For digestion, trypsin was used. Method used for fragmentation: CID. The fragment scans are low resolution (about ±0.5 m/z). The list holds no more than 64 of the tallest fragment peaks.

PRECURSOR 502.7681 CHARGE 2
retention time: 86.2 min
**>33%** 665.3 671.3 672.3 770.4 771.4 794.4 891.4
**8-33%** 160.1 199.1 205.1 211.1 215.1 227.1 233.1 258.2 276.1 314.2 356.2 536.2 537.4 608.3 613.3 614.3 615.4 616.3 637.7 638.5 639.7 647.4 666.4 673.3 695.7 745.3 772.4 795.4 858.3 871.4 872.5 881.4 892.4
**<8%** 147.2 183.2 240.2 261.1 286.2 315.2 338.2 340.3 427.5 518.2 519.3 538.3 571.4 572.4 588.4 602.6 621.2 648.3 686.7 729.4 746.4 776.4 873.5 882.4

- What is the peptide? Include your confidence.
  LPEEFLEK [99%]

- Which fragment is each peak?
  y6 at 794.4 | y5 at 665.3 | y7 at 891.4 | y6 iso1 at 795.4 | y7 iso1 at 892.4 | y4 at 536.2 | y5 iso1 at 666.4 | b5 at 616.3 | y5-H2O at 647.4 | y2 at 276.1 | y2-H2O at 258.2 | b2 at 211.1 | b7 at 858.3 | y6-H2O at 776.4 | a2 at 183.2 | b6 at 729.4 | y1 at 147.2 | a5 at 588.4 | y4-NH3 at 519.3 | b3 at 340.3 | y4-H2O at 518.2

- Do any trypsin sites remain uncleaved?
  The peptide contains none.

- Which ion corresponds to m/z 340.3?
  The ion at m/z 340.3 is b3, corresponding to the first 3 residues (LPE), charge 1+.

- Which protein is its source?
  Uncharacterized protein (B9G79_00790, A0A1Z3N447, Bdellovibrio bacteriovorus), residues 109 to 116.